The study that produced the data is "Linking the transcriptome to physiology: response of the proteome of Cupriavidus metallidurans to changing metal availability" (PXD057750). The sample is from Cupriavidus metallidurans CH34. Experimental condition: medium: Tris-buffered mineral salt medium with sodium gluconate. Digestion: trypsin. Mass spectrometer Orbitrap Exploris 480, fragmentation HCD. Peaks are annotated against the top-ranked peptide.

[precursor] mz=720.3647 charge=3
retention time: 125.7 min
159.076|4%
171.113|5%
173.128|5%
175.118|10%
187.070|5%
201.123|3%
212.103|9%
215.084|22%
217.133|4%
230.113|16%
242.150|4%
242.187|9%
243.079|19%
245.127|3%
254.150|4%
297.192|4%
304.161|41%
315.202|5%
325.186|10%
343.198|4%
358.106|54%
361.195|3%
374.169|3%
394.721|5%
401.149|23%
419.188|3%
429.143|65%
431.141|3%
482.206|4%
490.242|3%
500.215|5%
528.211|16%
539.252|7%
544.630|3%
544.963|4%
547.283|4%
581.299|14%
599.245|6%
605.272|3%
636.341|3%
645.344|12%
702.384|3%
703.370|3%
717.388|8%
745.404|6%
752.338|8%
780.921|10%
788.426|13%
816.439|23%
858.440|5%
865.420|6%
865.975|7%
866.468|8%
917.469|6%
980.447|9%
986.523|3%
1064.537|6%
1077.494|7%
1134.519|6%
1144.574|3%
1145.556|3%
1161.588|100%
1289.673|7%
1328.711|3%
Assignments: 175.12 -> y1 +R; 304.16 -> y2 +E; 419.19 -> y3 +D; 547.28 -> y4 +K; 717.39 -> y6 +GL; 788.43 -> y7 +A; 917.47 -> y8 +E; 1064.54 -> y9 +F; 1161.59 -> y10 +P; 581.30 -> y10++; 1289.67 -> y11 +K; 645.34 -> y11++; 745.40 -> y13++ +SL; 780.92 -> y14++ +A; 816.44 -> y15++ +A; 865.98 -> y16++ +V; 243.08 -> b2 +C[+39.9949]V; 358.11 -> b3 +D; 429.14 -> b4 +A; 528.21 -> b5 +V; 599.25 -> b6 +A; 636.34 -> y11-H2O++; 215.08 -> a2; 401.15 -> a4; 500.22 -> a5; 159.08 -> int AS; 171.11 -> int AV; 173.13 -> int SL-CO; 187.07 -> int DA; 201.12 -> int SL; 212.10 -> int AAS-H2O; 217.13 -> int PF-CO; 230.11 -> int AAS; 242.15 -> int AVA; 242.19 -> int LK; 245.13 -> int PF; 343.20 -> int AASL; 374.17 -> int PFE
Proposed sequence: C[+39.9949]VDAVAASLKPFEAGLKDER (75%)